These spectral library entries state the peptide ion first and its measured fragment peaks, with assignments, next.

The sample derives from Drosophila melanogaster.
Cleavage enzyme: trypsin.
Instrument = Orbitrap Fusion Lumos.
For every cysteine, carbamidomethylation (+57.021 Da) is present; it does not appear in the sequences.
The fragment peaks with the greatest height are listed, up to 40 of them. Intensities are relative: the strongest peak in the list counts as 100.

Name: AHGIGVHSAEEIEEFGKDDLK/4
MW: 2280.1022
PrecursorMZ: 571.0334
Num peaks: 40
181.107 17 a2
192.076 19
209.102 71 b2
260.196 94 y2
527.242 14
535.299 23 b6
562.283 14
562.524 29
562.774 13
563.248 16
601.301 16 b12++
650.964 16
657.301 14
665.835 16
666.321 16
672.358 21 b7
675.352 61
692.326 19
730.349 19 b14++
759.380 14 b8
761.859 12 y13++
805.378 28 y14++
805.892 16
822.422 28 y7
823.400 16
880.425 16
898.403 14
951.473 30 y8
959.469 15 b10
1080.516 21 y9
1088.513 100 b11
1141.058 73 parent++
1192.500 16
1746.812 31 y15
1813.827 69
1986.877 54
2021.920 67 b19
2073.008 63 y19
2209.070 87
2263.087 55
Est. probability: 99%